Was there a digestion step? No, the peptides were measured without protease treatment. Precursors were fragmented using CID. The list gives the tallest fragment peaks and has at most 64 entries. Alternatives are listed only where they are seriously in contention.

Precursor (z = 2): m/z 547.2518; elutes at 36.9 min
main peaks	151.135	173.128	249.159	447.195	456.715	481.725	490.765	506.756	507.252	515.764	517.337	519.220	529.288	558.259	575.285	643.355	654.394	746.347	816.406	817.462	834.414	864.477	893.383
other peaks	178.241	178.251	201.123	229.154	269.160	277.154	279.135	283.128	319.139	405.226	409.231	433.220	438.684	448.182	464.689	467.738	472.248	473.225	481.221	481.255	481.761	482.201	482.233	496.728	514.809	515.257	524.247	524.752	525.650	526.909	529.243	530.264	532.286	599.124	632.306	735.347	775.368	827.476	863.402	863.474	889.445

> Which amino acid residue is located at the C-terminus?
Tyrosine, symbol Y.

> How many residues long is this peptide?
Number of residues: 9.

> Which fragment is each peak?
a2 (173.128), b2 (201.123), y2 (319.139), y7-NH3++ (438.684), y7++ (447.195), y3 (448.182), b8++ (456.715), y8++ (496.728), precursor-CH4SO++ (515.257), y4 (519.220), b5-NH3 (558.259), b5 (575.285), y5 (632.306), y6 (746.347), b7 (775.368), y7 (893.383)

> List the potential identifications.
TVM(+15.99)NIAEHY
Assignment confidence: 99%
Other possibilities: none

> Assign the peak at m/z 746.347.
m/z 746.347 is assigned as y6, that is, the last 6 residues (NIAEHY), charge 1+.

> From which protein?
Eukaryotic translation initiation factor 3 subunit B (EIF3B, P55884), residues 644 to 652.

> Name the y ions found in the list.
y2, y3, y4, y5, y6, y7 and y8.